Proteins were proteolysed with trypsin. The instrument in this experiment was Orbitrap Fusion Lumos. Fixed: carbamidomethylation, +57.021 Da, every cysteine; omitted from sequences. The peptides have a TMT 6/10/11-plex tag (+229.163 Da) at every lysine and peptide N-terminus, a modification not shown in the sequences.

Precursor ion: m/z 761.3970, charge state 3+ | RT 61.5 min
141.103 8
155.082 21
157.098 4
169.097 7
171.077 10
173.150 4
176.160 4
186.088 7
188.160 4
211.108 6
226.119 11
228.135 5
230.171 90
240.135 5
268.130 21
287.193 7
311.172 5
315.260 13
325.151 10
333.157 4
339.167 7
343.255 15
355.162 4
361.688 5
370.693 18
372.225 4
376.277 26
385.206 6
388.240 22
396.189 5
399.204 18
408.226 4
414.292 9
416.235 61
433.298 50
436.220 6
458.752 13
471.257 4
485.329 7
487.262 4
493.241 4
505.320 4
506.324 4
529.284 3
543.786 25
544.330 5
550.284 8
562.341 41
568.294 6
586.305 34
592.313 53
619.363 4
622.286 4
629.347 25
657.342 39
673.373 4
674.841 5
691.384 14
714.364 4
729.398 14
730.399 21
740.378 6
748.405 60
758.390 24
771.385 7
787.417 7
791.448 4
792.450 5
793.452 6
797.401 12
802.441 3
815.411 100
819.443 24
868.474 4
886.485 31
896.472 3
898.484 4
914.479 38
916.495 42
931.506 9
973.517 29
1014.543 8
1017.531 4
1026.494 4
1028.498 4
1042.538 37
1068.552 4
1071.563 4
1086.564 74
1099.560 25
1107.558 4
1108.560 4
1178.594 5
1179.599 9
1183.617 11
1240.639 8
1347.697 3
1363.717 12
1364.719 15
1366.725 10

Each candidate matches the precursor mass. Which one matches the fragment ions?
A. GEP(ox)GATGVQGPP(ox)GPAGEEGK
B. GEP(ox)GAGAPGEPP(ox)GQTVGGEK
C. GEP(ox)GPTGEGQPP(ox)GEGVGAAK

A: GEP(ox)GATGVQGPP(ox)GPAGEEGK. Count of matched b and y ions: 25 for A, 10 for B and 5 for C.

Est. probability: 90%
Peak assignments:
PA-CO internal	141.103
GP internal	155.082
GV internal	157.098
PA internal	169.097
P(ox)G internal	171.077
QG internal	186.088
PP(ox) internal	211.108
GPA internal	226.119
VQ internal	228.135
cleaved tag	230.171
GPP(ox) internal	268.130
b1	287.193
GPP(ox)G internal	325.151
P(ox)GPA internal	339.167
PAGE internal	355.162
y1	376.277
a2	388.240
QGPP(ox) internal	396.189
b2	416.235
y2	433.298
PP(ox)GPA internal	436.220
y7 2+	458.752
y8 2+	487.262
PP(ox)GPAG internal	493.241
b3	529.284
y9 2+	543.786
y3-H2O	544.330
y3	562.341
b4-H2O	568.294
b4	586.305
y10 2+	592.313
a5	629.347
b5	657.342
y4-H2O	673.373
y4	691.384
y5-H2O	730.399
b6-H2O	740.378
y5	748.405
b6	758.390
a7	787.417
b7-H2O	797.401
b7	815.411
y6	819.443
a8	886.485
b8-H2O	896.472
y7-H2O	898.484
b8	914.479
y7	916.495
y8	973.517
a9	1014.543
b9	1042.538
y9-H2O	1068.552
a10	1071.563
y9	1086.564
b10	1099.560
b11-H2O	1178.594
y10	1183.617
y11	1240.639